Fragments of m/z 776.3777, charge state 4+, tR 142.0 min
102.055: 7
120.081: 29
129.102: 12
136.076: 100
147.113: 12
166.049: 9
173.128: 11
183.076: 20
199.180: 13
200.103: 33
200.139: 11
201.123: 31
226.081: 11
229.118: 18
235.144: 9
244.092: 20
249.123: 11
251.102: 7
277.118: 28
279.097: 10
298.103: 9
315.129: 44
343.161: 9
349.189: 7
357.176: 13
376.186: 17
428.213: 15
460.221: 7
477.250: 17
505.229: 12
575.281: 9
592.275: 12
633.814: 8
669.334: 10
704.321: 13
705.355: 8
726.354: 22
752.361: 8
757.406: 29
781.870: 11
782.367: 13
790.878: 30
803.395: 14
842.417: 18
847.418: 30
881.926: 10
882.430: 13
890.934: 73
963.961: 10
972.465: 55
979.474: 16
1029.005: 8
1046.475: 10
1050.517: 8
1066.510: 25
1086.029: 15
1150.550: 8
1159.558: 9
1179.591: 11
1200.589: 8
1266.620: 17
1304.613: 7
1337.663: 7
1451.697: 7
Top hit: AQDLFEVENLYSLENASLSHHLDQAMK (secure, 99%)
Elemental formula: C135H208N36O46S
Precursor error: +1.7 ppm
Share of listed intensity explained: 90%
Bonds covered: 24 of 26
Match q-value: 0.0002
Measured neutral mass: 3101.482 Da
Stretches of unproven order: A1-Q2, A25-M26
Assigned peaks: y1+ 147.113, y3+ 349.189, y4+ 477.250, y5+ 592.275, y6+ 705.355, y7+ 842.417, y8+ 979.474, y9+ 1066.510, y10+ 1179.591, y11+ 1266.620, y11++ 633.814, y12+ 1337.663, y12++ 669.334, y13+ 1451.697, y13++ 726.354, y14++ 790.878, y15++ 847.418, y16++ 890.934, y17++ 972.465, y18++ 1029.005, y19++ 1086.029, y20++ 1150.550, b2+ 200.103, b3+ 315.129, b4+ 428.213, b5+ 575.281, b6+ 704.321, b7+ 803.395, b9+ 1046.475, b10+ 1159.558, y1-H2O+ 129.102, y4-NH3+ 460.221, y14-H2O++ 781.870, y14-NH3++ 782.367, y16-H2O++ 881.926, y17-NH3++ 963.961, b2-NH3+ 183.076, b3-NH3+ 298.103, b11-H2O+ 1304.613, int(SL-CO) 173.128, int(SL) 201.123, int(DL) 229.118, int(QD) 244.092, int(FE-CO) 249.123, int(YS) 251.102, int(FE) 277.118, int(VEN) 343.161, int(QDL) 357.176, int(DLF) 376.186, int(DLFE) 505.229, Imm-E 102.055, Imm-F 120.081, Imm-Y 136.076, y16-H2O++ M+1 882.430

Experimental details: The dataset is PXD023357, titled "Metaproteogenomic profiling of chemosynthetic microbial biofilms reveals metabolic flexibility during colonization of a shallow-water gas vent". Proteins extracted in Laemmli buffer with DTT, sonication, 95 °C, then urea; SDS-PAGE in-gel tryptic digest; label-free nanoLC-MS/MS on C18 with Q Exactive HF, data-dependent top-20 HCD; X!Tandem search against metagenomes. Sample details: organism: microbial mat metagenome (Epsilon- and Gammaproteobacteria); material: filamentous microbial biofilm; setting: shallow-water marine gas vent, about 3 m depth; extract: total protein, Laemmli buffer and urea, in-gel trypsin digest; method: label-free nanoLC-MS/MS, C18, Q Exactive HF, data-dependent acquisition. Protease: trypsin.